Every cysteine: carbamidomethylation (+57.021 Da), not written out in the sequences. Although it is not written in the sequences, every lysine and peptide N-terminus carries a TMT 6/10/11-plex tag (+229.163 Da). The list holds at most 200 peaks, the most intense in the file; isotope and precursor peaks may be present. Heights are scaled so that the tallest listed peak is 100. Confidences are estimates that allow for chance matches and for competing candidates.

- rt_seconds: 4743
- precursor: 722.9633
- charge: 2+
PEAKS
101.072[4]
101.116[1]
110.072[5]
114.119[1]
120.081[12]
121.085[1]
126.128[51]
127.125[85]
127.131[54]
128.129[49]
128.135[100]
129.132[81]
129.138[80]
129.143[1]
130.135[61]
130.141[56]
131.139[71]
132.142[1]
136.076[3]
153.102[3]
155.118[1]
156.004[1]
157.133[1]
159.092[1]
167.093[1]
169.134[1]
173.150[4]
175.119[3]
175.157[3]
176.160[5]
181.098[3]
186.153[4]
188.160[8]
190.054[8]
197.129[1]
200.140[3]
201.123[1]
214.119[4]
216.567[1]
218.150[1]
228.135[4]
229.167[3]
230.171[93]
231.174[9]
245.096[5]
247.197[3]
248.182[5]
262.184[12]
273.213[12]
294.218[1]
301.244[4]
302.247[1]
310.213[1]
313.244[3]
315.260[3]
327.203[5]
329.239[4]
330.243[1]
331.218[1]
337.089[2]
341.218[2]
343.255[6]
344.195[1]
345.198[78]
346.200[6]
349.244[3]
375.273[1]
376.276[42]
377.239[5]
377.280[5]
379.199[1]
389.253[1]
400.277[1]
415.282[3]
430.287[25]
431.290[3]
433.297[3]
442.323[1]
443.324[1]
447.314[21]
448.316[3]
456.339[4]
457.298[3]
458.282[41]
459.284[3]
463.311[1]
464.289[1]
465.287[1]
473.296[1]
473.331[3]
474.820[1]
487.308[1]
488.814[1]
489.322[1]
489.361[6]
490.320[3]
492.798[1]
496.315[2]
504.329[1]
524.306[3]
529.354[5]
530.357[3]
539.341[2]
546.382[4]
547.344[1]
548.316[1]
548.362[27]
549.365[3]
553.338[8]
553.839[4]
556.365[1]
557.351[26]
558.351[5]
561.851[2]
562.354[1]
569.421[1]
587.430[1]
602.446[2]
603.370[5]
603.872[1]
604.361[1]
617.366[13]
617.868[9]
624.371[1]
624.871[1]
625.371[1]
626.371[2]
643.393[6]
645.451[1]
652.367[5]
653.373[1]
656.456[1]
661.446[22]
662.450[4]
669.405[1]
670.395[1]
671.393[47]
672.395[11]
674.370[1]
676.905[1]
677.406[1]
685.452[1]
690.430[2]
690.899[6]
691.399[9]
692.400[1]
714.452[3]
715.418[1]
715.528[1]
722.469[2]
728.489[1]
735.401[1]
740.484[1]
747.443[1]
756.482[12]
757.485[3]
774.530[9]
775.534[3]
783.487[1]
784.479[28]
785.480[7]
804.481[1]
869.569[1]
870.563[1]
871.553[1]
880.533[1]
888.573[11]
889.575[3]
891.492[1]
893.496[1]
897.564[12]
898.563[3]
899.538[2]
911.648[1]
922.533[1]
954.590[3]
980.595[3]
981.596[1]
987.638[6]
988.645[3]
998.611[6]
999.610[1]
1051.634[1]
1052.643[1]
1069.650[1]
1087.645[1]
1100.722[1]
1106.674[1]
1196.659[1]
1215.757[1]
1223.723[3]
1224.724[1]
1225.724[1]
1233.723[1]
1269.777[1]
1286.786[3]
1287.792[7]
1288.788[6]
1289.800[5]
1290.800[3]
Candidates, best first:
1. DIVNLLTAK | confident
PTMs: only the fixed ones
Intensity explained: 79%
Precursor neutral mass: 1443.912 Da
Residues whose order the peaks leave open: none
Marked peaks: 126.128 is reporter, 127.125 is reporter, 127.131 is reporter, 128.129 is reporter, 128.135 is reporter, 129.132 is reporter, 129.138 is reporter, 129.143 is reporter, 130.135 is reporter, 130.141 is reporter, 131.139 is reporter, 132.142 is reporter isotope, 200.140 is int NL-CO, 214.119 is int VN, 228.135 is int NL, 230.171 is whole tag, 231.174 is whole tag isotope, 327.203 is int IVN, 341.218 is int NLL, 345.198 is b1, 346.200 is b1 isotope, 376.276 is y1, 377.280 is y1 isotope, 430.287 is a2, 431.290 is a2 isotope, 447.314 is y2, 448.316 is y2 isotope, 458.282 is b2, 459.284 is b2 isotope, 529.354 is a3, 530.357 is a3 isotope, 539.341 is b3-H2O, 548.362 is y3, 549.365 is y3 isotope, 557.351 is b3, 558.351 is b3 isotope, 661.446 is y4, 662.450 is y4 isotope, 671.393 is b4, 672.395 is b4 isotope, 714.452 is parent-NH3^2, 756.482 is a5, 757.485 is a5 isotope, 774.530 is y5, 775.534 is y5 isotope, 784.479 is b5, 785.480 is b5 isotope, 869.569 is a6, 871.553 is y6-NH3, 880.533 is b6-NH3, 888.573 is y6, 889.575 is y6 isotope, 897.564 is b6, 898.563 is b6 isotope, 980.595 is b7-H2O, 981.596 is b7-H2O isotope, 987.638 is y7, 988.645 is y7 isotope, 998.611 is b7, 999.610 is b7 isotope, 1051.634 is b8-H2O, 1052.643 is b8-H2O isotope, 1069.650 is b8, 1100.722 is y8

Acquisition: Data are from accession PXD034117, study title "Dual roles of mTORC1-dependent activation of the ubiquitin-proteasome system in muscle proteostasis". Taxon: Mus musculus. Experimental condition: material: skeletal muscle. The sample was digested using trypsin. Measured on Q Exactive HF.